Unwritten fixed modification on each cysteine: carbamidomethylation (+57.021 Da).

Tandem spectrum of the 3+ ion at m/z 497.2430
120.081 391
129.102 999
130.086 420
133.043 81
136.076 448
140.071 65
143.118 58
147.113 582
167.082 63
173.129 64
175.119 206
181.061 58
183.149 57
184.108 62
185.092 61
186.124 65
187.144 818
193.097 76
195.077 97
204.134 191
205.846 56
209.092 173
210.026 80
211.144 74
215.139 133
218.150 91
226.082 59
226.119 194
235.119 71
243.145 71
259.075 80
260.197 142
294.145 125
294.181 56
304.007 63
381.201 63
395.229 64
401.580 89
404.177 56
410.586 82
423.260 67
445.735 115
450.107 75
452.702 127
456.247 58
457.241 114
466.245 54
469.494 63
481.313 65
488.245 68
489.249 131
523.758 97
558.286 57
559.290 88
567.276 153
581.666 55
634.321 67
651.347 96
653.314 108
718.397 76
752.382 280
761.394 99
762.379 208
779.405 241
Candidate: ENLSDEDKLNNAK
Est. probability: 90%
Could also be: -
Chemical formula: C60H100N18O26 | Error: +1.0 ppm | Explained intensity: 28% | Observed mass: 1488.707 Da | Residues the ladder does not order: E1-L3, E6-N11
Peak assignments: 147.11 = y1, 218.15 = y2, 466.25 = y8^2+, 523.76 = y9^2+, 567.28 = y10^2+, 129.10 = y1-H2O, 130.09 = y1-NH3, 457.24 = y8-H2O^2+, 226.08 = b2-H2O

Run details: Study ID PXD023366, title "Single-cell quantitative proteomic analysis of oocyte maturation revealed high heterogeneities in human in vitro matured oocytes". Species sampled: Homo sapiens. Recorded for this sample: material: oocyte (single cell); time: germinal vesicle stage; treatment: none (immature). The sample was digested using trypsin. Acquisition: HCD on Q Exactive HF.